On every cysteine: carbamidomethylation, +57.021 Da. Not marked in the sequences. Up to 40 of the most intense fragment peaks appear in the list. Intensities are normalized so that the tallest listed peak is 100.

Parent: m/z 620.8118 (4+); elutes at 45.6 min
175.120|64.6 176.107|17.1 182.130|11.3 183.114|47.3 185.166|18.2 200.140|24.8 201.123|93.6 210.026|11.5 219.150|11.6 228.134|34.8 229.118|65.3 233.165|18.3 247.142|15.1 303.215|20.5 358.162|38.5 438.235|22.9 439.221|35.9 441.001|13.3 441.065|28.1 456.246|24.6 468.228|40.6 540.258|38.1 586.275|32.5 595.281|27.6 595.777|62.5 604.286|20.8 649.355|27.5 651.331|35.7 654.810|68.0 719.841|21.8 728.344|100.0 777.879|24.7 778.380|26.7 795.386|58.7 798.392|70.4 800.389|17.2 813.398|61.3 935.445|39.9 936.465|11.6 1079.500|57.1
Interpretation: QVLDLEDLVFTQGSHFM(diox)ANKR 0.85; else other 0.15
Modified residues: dioxidation on M17
Monoisotopic mass: 2479.2166 Da
Error: +0.6 ppm
Intensity explained: 81%
Cleavages seen: 13 of 20
Residues the ladder does not order: Q1-V2, L3-D4, L5-D7, G13-S14, M17-N19
Peak annotations: 175.120 = y1 | 200.140 = a2 | 201.123 = internal LD-CO | 219.150 = internal VF-CO | 228.134 = b2 | 229.118 = internal LD | 247.142 = internal VF | 303.215 = y2 | 358.162 = internal DLE | 438.235 = b4-H2O | 439.221 = b4-NH3 | 456.246 = b4 | 468.228 = y7^2 | 540.258 = y9^2 | 595.281 = y10-H2O^2 | 595.777 = y10-NH3^2 | 604.286 = y10^2 | 651.331 = y5 | 654.810 = y11^2 | 728.344 = y12^2 | 777.879 = y13^2 | 778.380 = y13^2 13C | 795.386 = b7-H2O | 798.392 = y6 | 813.398 = b7 | 935.445 = y7 | 1079.500 = y9

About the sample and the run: Sampled organism(s): Homo sapiens. Experimental condition: strain: Flp-In T-REx HEK293; material: cell lysate; genotype: stable expression of EGFP-CALCOCO1; treatment: bait: EGFP-CALCOCO1; extract: GFP immunoprecipitate. enzyme=trypsin. Instrument: Q Exactive; fragmentation: HCD.